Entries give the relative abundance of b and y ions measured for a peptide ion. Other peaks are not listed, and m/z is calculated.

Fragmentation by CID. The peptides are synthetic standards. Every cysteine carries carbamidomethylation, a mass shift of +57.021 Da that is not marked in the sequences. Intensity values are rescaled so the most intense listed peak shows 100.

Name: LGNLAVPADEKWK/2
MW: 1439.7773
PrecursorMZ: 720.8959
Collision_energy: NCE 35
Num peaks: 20
285.156 4 b3+
333.192 1 y2+
398.240 3 b4+
461.287 2 y3+
469.277 7 b5+
568.345 13 b6+
578.822 1 y10++
590.330 6 y4+
635.843 5 y11++
664.354 3 y12++
665.398 1 b7+
705.357 1 y5+
776.394 1 y6+
851.462 2 b9+
873.446 100 y7+
972.515 25 y8+
1043.552 20 y9+
1108.600 1 b11+
1156.636 1 y10+
1294.679 3 b12+

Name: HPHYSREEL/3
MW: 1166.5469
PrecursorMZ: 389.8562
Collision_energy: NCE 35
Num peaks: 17
132.102 8 y1+
186.593 13 b3++
235.119 61 b2+
268.124 10 b4++
311.640 32 b5++
372.178 58 b3+
390.187 2 y3+
398.695 18 y6++
454.212 4 b7++
467.225 50 y7++
515.751 100 y8++
518.733 44 b8++
535.241 2 b4+
546.288 14 y4+
633.320 34 y5+
778.374 2 b6+
796.384 20 y6+

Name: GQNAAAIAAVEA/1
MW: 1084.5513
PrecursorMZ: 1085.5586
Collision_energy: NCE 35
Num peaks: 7
442.204 2 b5+
626.326 7 b7+
697.363 18 b8+
715.398 1 y8+
768.400 45 b9+
867.468 87 b10+
996.511 100 b11+

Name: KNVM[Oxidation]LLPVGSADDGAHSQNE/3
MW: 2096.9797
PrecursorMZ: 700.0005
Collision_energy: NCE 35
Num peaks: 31
245.128 8 b4++
262.103 13 y2+
358.212 3 b6++
456.273 3 b8++
477.194 3 y4+
484.784 5 b9++
489.249 3 b4+
528.299 7 b10++
563.818 7 b11++
594.232 21 y12++
602.333 5 b5+
614.253 5 y5+
621.332 8 b12++
643.766 13 y13++
678.845 16 b13++
685.290 7 y6+
692.292 7 y14++
715.417 20 b6+
742.311 10 y7+
748.834 2 y15++
805.376 3 y16++
811.404 11 b16++
812.470 3 b7+
854.920 3 b17++
857.338 5 y8+
911.538 13 b8+
918.949 100 b18++
968.560 5 b9+
972.365 10 y9+
975.971 74 b19++
1055.592 3 b10+